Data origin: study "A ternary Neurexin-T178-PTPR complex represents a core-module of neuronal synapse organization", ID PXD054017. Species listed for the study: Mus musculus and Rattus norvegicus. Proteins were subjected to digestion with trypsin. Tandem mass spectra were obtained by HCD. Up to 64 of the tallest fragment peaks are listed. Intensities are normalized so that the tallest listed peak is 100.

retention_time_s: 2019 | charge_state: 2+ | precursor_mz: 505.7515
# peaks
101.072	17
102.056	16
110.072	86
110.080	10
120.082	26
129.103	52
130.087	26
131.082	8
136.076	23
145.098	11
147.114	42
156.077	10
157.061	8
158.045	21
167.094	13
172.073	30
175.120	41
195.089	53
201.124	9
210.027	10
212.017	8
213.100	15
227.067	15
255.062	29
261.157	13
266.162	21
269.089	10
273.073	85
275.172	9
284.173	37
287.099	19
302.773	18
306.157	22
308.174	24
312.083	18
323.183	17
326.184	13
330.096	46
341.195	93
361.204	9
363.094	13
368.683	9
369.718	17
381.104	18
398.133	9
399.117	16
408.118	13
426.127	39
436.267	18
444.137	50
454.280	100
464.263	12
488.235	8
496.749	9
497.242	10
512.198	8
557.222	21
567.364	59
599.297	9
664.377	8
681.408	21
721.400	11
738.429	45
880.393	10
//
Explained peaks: y1 = 147.114 | y2 = 284.173 | y3 = 341.195 | y4 = 454.280 | y5 = 567.364 | y6 = 681.408 | y7 = 738.429 | y7 2+ = 369.718 | b1 = 158.045 | b2 = 273.073 | b3 = 330.096 | b4 = 444.137 | b5 = 557.222 | y1-H2O = 129.103 | y1-NH3 = 130.087 | y2-H2O = 266.162 | y3-H2O = 323.183 | y4-H2O = 436.267 | y6-NH3 = 664.377 | y7-NH3 = 721.400 | y7-NH3 2+ = 361.204 | b2-H2O = 255.062 | b3-H2O = 312.083 | b4-H2O = 426.127 | p-H2O 2+ = 496.749 | p-NH3 2+ = 497.242 | GH-CO internal = 167.094 | GN internal = 172.073 | GH internal = 195.089 | DGN internal = 287.099 | LGH internal = 308.174 | E immonium = 102.056 | H immonium = 110.072
Call: (+27.99)-EDGNILGHK
Probability: 90%
Precursor error: +5.5 ppm
Explained intensity: 73%
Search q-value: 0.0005
Protein: Green fluorescent protein (GFP, P42212)
Residues: 132-140
Organism: Aequorea victoria
Observed mass: 1009.488 Da
Residues the ladder does not order: none